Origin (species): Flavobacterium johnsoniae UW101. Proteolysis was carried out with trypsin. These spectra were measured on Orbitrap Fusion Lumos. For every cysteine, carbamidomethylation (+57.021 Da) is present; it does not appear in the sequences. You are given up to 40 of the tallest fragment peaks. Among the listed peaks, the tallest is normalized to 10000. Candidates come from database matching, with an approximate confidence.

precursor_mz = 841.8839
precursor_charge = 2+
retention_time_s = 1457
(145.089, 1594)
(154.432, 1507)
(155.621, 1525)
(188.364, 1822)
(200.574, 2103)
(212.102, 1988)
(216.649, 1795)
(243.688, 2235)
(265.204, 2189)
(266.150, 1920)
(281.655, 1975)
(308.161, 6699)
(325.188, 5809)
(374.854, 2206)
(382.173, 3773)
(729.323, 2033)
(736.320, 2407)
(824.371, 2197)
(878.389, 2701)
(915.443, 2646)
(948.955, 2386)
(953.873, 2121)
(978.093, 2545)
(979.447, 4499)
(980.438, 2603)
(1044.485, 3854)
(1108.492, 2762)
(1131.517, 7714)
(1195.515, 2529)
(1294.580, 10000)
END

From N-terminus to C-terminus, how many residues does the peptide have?
Its length is 15 residues.

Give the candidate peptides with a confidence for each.
NPIYSETAAYGHM(ox)GR
P(correct): 0.99
Could also be: none found

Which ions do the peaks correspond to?
736.320 y6
878.389 y8 +AA
979.447 y9 +T
1108.492 y10 +E
1195.515 y11 +S
212.102 b2 +NP
325.188 b3 +I
915.443 y9-64
1044.485 y10-64
1131.517 y11-64
1294.580 y12-64
308.161 b3-17

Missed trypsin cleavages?
Zero missed sites.